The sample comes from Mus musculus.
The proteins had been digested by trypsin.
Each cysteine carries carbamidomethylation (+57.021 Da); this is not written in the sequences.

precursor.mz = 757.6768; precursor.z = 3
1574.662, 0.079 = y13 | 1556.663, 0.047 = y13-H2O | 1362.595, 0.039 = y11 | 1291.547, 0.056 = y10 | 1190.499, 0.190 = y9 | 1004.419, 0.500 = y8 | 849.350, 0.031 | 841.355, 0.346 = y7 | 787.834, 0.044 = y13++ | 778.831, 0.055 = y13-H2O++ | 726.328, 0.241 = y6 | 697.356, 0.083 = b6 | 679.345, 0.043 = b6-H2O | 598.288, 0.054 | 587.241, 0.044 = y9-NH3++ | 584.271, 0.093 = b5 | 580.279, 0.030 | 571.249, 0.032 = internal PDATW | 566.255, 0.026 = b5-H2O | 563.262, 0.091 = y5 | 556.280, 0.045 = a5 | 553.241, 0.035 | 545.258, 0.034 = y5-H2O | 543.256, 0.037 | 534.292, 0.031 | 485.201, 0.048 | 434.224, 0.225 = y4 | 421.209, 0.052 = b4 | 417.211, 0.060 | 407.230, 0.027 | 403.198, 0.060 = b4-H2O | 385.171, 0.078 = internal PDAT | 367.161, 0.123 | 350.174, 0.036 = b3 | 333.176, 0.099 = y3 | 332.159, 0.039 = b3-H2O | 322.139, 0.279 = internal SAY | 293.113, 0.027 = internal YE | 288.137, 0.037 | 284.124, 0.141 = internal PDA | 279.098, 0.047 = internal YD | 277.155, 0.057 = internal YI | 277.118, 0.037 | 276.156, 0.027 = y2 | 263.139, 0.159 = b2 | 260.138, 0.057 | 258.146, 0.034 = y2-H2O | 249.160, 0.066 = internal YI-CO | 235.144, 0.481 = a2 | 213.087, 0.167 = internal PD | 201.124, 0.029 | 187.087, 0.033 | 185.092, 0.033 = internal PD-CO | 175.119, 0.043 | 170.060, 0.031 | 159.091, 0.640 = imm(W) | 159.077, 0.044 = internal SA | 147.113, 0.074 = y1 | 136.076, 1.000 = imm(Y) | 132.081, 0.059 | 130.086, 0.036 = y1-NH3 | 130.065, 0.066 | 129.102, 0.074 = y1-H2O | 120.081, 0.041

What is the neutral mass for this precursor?
It comes to 2270.009 Da, via (m/z − 1.00728) × 3.

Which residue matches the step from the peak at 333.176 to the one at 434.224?
Gap: 101.048 | Match: threonine (T) | Residue mass: 101.048

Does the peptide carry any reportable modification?
No, none.

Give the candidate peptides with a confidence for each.
YVSAYIPDATWYDYETGEK
Est. probability: 99%
Other possibilities: none found